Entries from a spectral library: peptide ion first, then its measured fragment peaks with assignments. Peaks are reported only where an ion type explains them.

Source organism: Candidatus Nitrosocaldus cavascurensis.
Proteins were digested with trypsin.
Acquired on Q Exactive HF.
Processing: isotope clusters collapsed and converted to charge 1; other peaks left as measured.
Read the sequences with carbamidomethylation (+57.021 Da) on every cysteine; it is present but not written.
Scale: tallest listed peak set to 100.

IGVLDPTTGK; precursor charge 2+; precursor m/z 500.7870
70.066	6	imm. P
72.081	52	imm. V
84.081	1	imm. K-NH3
86.097	100	imm. L/I
129.102	5	y1-H2O
143.118	5	a2
147.113	2	y1
157.097	3	int(GV)
159.077	2	int(TG)
171.113	22	b2
185.165	6	int(VL-CO)
199.108	2	int(PT)
204.134	3	y2
213.160	3	int(VL)
229.118	2	int(LD)
270.181	14	b3
282.144	2	int(PTT-H2O)
300.156	1	int(PTT)
305.182	8	y3
328.185	2	int(VLD)
385.209	2	int(GVLD)
406.231	3	y4
485.272	7	y5-H2O
503.282	67	y5
600.300	1	y6-H2O
618.308	23	y6
731.392	32	y7
830.461	10	y8
887.482	41	y9
Posterior probability: 0.99